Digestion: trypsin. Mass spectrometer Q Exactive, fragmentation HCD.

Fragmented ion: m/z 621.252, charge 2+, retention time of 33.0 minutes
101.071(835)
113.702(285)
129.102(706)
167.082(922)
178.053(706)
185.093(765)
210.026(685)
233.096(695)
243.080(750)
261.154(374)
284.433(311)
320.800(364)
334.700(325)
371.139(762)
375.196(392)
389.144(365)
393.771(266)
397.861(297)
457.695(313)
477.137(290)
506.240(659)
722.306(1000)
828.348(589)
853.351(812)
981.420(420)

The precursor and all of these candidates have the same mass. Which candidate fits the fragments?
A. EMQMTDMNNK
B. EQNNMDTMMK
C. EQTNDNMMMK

Answer: A, EMQMTDMNNK.

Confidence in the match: 0.99
Peak identities: [(261.154, "y2 +NK"), (375.196, "y3 +N"), (506.240, "y4 +M"), (722.306, "y6 +TD"), (853.351, "y7 +M"), (981.420, "y8 +Q"), (389.144, "b3 +EMQ"), (129.102, "y1-18"), (243.080, "b2-18"), (371.139, "b3-18"), (233.096, "a2"), (101.071, "imm Q")]